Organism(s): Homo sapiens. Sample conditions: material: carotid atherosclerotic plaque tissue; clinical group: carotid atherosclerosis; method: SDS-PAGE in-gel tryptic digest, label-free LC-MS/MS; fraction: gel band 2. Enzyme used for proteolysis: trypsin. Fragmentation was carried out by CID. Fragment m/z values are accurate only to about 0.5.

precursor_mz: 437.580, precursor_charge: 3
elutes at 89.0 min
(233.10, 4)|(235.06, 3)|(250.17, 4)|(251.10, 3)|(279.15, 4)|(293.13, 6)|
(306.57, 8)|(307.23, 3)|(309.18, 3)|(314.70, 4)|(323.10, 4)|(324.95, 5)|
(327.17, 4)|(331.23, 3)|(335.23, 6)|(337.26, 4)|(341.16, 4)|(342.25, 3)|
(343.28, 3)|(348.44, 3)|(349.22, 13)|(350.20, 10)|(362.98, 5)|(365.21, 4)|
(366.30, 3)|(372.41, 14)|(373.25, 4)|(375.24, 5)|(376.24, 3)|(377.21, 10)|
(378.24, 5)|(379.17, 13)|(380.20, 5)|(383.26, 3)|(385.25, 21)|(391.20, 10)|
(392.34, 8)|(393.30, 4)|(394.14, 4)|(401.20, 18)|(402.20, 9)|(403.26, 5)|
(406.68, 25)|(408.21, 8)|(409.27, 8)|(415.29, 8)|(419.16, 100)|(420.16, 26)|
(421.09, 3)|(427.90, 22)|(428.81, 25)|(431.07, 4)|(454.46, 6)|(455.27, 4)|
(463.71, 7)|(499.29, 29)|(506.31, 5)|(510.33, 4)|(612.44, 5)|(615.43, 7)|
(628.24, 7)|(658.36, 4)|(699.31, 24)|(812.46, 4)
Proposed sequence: [+27.9949]-KGEWVALNPLR (moderate, 65%)
Annotated peaks:
y3	385.25
y4	499.29
y5	612.44
b5	628.24
b6	699.31
b7	812.46
b7++	406.68